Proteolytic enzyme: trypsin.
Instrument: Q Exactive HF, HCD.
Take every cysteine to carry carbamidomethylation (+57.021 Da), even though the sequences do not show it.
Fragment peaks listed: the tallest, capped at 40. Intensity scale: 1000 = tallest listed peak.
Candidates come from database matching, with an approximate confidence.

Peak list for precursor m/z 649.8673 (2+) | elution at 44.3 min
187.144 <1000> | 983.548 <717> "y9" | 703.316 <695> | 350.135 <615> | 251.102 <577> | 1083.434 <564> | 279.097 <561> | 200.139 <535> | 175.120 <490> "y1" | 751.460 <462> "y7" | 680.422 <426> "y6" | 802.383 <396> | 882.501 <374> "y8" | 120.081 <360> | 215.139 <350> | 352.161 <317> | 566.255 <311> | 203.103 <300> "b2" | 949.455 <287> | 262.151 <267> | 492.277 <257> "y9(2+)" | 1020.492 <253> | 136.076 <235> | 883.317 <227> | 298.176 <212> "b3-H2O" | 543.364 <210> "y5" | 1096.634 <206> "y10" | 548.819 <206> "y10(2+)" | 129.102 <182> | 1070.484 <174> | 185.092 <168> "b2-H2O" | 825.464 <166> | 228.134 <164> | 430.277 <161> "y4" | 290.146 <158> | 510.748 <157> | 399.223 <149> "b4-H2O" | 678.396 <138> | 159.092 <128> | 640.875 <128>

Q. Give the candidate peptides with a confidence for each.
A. TTITMAHLLAAR (confidence 0.99)

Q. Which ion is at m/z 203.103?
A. m/z 203.103, ion b2, the first 2 residues (TT), charge 1+.

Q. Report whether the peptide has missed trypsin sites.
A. It has none.